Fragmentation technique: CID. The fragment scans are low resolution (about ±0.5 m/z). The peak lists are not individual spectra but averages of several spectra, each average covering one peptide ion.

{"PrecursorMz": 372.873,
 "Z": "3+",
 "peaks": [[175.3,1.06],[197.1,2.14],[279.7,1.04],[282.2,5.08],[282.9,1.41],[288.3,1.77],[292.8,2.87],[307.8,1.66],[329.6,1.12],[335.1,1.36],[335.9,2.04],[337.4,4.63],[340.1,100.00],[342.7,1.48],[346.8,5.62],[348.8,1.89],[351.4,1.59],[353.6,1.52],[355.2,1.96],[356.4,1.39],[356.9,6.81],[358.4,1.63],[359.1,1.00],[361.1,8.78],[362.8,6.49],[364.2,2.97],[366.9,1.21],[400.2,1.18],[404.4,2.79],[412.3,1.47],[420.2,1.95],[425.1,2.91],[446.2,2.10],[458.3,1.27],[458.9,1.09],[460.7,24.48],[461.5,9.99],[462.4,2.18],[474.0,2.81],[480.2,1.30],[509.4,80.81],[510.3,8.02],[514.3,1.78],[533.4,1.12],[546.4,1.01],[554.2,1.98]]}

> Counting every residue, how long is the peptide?
It contains 9 residues.

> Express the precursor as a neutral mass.
The neutral mass is 1115.597 Da, from (m/z − 1.00728) × 3.

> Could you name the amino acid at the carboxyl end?
Arginine, R.

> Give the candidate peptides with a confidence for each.
  VPLDEYPKR (prob. 99%)

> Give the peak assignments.
197.1 [b2] | 340.1 [y8+++] | 346.8 [y5++] | 404.4 [y6++] | 425.1 [b4] | 460.7 [y7++] | 509.4 [y8++]